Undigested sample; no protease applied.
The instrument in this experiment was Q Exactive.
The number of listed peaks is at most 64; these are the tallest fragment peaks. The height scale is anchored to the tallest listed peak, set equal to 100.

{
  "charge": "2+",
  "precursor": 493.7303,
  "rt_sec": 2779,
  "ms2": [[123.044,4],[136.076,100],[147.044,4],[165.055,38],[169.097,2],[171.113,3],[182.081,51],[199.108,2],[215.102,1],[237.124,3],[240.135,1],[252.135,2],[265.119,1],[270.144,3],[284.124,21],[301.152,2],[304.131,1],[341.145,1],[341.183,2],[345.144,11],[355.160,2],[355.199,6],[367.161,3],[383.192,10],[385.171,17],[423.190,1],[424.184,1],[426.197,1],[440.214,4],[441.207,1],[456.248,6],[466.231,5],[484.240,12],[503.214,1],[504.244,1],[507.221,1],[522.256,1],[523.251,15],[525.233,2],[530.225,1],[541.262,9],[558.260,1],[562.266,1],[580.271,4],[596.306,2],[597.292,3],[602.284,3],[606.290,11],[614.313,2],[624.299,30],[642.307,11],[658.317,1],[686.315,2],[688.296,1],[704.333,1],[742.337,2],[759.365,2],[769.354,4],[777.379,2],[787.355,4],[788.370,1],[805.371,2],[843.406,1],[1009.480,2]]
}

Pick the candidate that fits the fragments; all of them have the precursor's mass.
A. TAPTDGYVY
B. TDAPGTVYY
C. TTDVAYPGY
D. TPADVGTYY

Option D.

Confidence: very high
Explained peaks:
136.076: Imm-Y
169.097: internal-PA
171.113: a2
182.081: y1
199.108: b2
215.102: internal-DV
237.124: internal-TY-28
252.135: b3-18
265.119: internal-TY
270.144: b3
284.124: internal-PAD
345.144: y2
367.161: b4-18
383.192: internal-PADV
385.171: b4
440.214: internal-PADVG
456.248: a5
466.231: b5-18
484.240: b5
503.214: y4
523.251: b6-18
541.262: b6
602.284: y5
614.313: a7
624.299: b7-18
642.307: b7
777.379: a8
787.355: b8-18
805.371: b8